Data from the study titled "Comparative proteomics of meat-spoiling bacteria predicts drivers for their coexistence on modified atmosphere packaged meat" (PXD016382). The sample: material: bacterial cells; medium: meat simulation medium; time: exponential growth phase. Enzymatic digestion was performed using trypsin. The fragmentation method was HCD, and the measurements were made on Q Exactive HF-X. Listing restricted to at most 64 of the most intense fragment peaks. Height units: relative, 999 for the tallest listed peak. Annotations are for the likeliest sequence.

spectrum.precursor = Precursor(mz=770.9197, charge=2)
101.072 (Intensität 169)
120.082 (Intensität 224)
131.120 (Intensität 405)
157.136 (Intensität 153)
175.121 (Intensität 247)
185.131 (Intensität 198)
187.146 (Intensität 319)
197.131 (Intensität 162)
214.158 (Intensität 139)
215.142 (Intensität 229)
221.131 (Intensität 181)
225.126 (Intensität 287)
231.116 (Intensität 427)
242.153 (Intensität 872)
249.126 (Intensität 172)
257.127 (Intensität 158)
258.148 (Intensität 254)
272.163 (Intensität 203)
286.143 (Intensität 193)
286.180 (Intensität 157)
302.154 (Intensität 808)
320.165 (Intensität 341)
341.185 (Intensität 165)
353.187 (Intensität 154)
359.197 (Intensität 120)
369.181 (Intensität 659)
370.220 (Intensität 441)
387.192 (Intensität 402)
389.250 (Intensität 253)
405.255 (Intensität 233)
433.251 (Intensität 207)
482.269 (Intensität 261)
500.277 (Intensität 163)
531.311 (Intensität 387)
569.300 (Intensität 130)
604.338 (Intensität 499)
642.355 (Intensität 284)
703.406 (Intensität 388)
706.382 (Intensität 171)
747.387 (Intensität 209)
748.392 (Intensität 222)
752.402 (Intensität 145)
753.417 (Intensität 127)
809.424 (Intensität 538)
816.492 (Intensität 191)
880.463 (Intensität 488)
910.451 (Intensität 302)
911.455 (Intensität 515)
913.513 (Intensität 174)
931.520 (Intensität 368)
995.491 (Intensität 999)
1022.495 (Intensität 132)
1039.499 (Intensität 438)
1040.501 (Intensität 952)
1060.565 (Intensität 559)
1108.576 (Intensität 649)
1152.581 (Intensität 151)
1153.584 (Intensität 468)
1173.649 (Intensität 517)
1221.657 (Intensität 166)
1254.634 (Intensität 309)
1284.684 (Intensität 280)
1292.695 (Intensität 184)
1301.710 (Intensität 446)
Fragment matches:
y1 +R: 175.121
y6: 752.402
y7 +G: 809.424
y8 +A: 880.463
y9 +D: 995.491
y10 +L: 1108.576
y11 +L: 1221.657
y12 +A: 1292.695
b2 +FT: 249.126
b3 +A: 320.165
b4 +L: 433.251
b11: 1152.581
b2-H2O: 231.116
b3-H2O: 302.154
a2: 221.131
a4: 405.255
internal-TAL: 286.180
immonium F: 120.082
Top candidate: FTALLDAGFTDTLR (probable, 90%)
Calculated monoisotopic mass: 1539.7933 Da
Error: +20.5 ppm
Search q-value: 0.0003
Neutral mass: 1539.825 Da
Order not shown by the fragments: F1-T2, F9-D11, T12-L13